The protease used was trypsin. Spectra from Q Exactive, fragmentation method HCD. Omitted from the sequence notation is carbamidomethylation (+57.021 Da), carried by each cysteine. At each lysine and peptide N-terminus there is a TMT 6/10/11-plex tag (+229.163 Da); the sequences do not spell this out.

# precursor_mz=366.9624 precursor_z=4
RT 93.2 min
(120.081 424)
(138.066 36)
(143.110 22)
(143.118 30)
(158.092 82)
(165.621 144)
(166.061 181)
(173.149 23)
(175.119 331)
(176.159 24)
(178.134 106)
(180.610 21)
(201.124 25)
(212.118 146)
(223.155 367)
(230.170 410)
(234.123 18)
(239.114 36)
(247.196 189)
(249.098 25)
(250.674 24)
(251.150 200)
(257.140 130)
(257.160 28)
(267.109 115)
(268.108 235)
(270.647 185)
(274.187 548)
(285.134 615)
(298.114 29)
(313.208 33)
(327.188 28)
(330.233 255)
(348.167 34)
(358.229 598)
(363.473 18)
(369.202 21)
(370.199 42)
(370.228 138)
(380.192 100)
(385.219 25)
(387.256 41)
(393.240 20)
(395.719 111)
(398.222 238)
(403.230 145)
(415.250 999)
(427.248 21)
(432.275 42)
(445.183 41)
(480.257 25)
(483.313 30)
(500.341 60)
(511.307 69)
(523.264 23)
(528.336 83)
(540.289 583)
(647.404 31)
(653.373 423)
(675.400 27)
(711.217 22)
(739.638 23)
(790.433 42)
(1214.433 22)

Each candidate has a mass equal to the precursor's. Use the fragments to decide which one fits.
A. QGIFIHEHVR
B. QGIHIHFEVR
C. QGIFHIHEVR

Best fit: C

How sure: 99%
Annotated peaks: {"b2": 415.250, "int. FH": 285.134, "b1": 358.229, "y4": 540.289, "y2": 274.187, "imm. F": 120.081, "y5": 653.373, "tag ion": 230.170, "int. HI-CO": 223.155, "y1": 175.119, "a1": 330.233, "b2-NH3": 398.222, "int. HI": 251.150, "y4(2+)": 270.647, "y3": 403.230, "int. FH-CO": 257.140, "int. HE": 267.109, "y6(2+)": 395.719, "int. IHE": 380.192, "b3": 528.336, "y1-NH3": 158.092, "b3-NH3": 511.307, "a3": 500.341, "y6": 790.433, "a2": 387.256, "int. HE-CO": 239.114, "a4": 647.404, "y5(2+)": 327.188, "y2-NH3": 257.160, "b4": 675.400, "int. HE-H2O": 249.098, "y3-H2O": 385.219, "y4-NH3": 523.264}